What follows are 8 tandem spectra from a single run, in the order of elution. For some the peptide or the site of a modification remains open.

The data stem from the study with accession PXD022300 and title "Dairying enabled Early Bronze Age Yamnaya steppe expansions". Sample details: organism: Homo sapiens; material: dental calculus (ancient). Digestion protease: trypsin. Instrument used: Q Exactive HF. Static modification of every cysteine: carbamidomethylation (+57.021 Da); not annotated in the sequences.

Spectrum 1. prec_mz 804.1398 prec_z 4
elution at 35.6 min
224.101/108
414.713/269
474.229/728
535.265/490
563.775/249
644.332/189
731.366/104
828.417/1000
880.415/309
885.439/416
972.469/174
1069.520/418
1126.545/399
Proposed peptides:
#1 GPSGPP(+15.99)GPDGNKGEP(+15.99)GVVGAVGTAGPSGPSGLP(+15.99)GER	speculative, 30%
Matched peaks:
y8: 828.417
y4: 474.229
y11 2+: 535.265
y11: 1069.520
y9: 885.439
y12: 1126.545
b20 2+: 880.415
y8 2+: 414.713
y12 2+: 563.775
y6: 644.332
y10: 972.469
b3-H2O: 224.101
y7: 731.366

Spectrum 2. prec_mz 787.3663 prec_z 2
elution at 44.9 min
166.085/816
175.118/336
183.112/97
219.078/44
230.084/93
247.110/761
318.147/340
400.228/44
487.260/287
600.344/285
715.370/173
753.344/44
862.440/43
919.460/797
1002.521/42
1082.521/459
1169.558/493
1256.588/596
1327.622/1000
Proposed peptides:
#1 NM(+15.99)AASYGFDISGPAR picked at isotope +1	good, 90%
#2 N(+0.98)M(+15.99)AASYGFDISGPAR	speculative, 5%
Deamidation and a 13C precursor both add about 1 Da.
Formula: C67H101N19O23S | Order not fixed by the main ion series: N1-A4, G12-A14
Matched peaks (best match):
y9: 919.460
y11: 1169.558
y10: 1082.521
y1: 175.118
y5: 487.260
y6: 600.344
y7: 715.370
internal M(+15.99)A: 219.078
y4: 400.228
y8: 862.440

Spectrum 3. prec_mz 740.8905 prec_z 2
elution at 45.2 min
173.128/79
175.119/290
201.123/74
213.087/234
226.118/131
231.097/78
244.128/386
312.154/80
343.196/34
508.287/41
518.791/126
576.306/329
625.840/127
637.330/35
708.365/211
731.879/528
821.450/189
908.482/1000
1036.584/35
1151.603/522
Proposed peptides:
#1 ETVN(+0.98)KSLAEFVSR	good, 90%
Formula: C64H105N17O23 | Precursor mass error: +6.4 ppm | Order not fixed by the main ion series: E1-T2, F10-S12
Matched peaks:
y8: 908.482
p-H2O 2+: 731.879
y10: 1151.603
internal N(+0.98)K: 244.128
y10 2+: 576.306
y1: 175.119
b2-H2O: 213.087
y6: 708.365
y7: 821.450
y11 2+: 625.840
y9 2+: 518.791
b3-H2O: 312.154
internal TV-CO: 173.128
b2: 231.097
internal TV: 201.123
y4: 508.287
y9: 1036.584
y5: 637.330
internal VN(+0.98)K: 343.196

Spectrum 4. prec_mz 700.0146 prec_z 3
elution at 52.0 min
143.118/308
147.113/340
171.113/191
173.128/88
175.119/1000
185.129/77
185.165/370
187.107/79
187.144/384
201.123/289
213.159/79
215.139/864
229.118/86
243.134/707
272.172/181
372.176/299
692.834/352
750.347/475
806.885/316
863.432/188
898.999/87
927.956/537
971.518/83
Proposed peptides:
#1 IEELIDEGSFQETGAFRR picked at isotope +1	good, 90%
Formula: C91H141N25O32 | Order not fixed by the main ion series: I1-E2, E7-R17
Matched peaks:
y1: 175.119
a2: 215.139
b2: 243.134
y16 2+: 927.956
y13 2+: 750.347
y12 2+: 692.834
y14 2+: 806.885
b3: 372.176
internal ID-CO: 201.123
y15 2+: 863.432
internal ID: 229.118

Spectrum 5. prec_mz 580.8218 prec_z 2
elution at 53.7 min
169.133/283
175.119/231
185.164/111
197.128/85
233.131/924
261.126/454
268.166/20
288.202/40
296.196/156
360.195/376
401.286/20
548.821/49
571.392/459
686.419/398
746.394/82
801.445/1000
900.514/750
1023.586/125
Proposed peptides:
#1 M(+15.99)LVDDGILLR	tentative, 55%
#2 IM(+15.99)VDDAIVIR	tentative, 40%
The evidence is split between these peptides.
Matched peaks (best match):
y7: 801.445
a2: 233.131
y8: 900.514
y5: 571.392
b2: 261.126
y6: 686.419
b3: 360.195
y1: 175.119
b3-CH4SO: 296.196
b2-CH4SO: 197.128
p-CH4SO 2+: 548.821
y2: 288.202
y3: 401.286

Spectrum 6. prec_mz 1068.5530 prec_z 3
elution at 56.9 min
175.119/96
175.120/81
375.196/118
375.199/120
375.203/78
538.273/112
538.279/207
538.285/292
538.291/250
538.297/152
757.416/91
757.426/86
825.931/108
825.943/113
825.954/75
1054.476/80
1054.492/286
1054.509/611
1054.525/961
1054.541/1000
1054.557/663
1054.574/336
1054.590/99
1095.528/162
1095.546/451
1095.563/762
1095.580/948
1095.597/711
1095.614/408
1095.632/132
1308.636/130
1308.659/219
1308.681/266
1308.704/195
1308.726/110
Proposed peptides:
#1 VIAATGLDVEPEELDRRAGDPPQLIGDAER picked at isotope +1	tentative, 60%
Matched peaks:
b20 2+: 1054.541
y10: 1095.580
y3: 375.199
y15 2+: 825.943
y1: 175.119

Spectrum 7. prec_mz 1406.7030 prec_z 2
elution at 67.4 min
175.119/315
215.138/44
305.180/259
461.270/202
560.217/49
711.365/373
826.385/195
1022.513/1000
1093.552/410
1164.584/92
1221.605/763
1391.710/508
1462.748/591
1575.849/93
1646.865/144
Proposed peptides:
#1 ITVTN(+0.98)DLDEYAIAGLGAAPVDSYGVGTK picked at isotope +1	tentative, 50%
#2 ITVTNDLDEYAIAGLGAAPVDSYGVGTK picked at isotope +2	speculative, 35%
Deamidation and a 13C precursor both add about 1 Da.
Matched peaks (best match):
y10: 1022.513
y13: 1221.605
y16: 1462.748
y15: 1391.710
y11: 1093.552
y7: 711.365
y3: 305.180
y5: 461.270
y8: 826.385
y18: 1646.865
y12: 1164.584
b2: 215.138

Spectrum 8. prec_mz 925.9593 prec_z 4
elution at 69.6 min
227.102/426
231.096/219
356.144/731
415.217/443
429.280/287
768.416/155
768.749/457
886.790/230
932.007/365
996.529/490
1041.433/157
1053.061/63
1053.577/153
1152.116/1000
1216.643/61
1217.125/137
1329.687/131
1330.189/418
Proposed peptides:
#1 TEFCFLDQPEEPTIEAQVEAYRGVLEAFPGKK picked at isotope +2	good, 90%
Formula: C167H252N40O53S | Order not fixed by the main ion series: T1-E2, F3-Q8, P9-E10, P12-T13, A16-F28, P29-K32
Matched peaks:
y21 2+: 1152.116
internal PEE: 356.144
y18 2+: 996.529
y21 3+ 13C: 768.749
internal TIEA: 415.217
internal PE: 227.102
y24 2+ 13C: 1330.189
y17 2+: 932.007
y4: 429.280
y24 3+: 886.790
b2: 231.096
b8: 1041.433
y21 3+: 768.416
y24 2+: 1329.687
y19 2+: 1053.061
y22 2+: 1216.643